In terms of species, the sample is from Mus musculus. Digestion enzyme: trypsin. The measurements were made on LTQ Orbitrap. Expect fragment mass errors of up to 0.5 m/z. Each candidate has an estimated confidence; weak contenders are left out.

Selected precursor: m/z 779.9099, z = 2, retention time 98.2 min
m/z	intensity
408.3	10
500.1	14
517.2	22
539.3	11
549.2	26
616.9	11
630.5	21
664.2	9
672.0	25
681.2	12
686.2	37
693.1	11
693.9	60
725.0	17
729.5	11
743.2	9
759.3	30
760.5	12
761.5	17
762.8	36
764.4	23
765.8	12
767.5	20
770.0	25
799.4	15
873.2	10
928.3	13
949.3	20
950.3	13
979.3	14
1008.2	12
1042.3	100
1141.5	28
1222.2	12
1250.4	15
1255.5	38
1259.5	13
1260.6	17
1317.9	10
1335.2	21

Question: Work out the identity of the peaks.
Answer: y4 = 408.3, b5-NH3 = 500.1, b5 = 517.2, y5 = 539.3, y6 = 686.2, y12²⁺ = 693.9, y13²⁺ = 729.5, b7-NH3 = 743.2, y7 = 799.4, b8 = 873.2, y8 = 928.3, y9 = 1042.3, y10 = 1141.5, y11 = 1255.5

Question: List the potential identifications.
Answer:
* TAMNVNEIFMAIAK[+6.0201], probability 99%

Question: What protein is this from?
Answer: Ras-related protein Rab-5C (Rab5c, P35278), residues 167 to 180.

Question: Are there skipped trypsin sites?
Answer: No, none.

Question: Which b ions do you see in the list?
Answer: b5 and b8.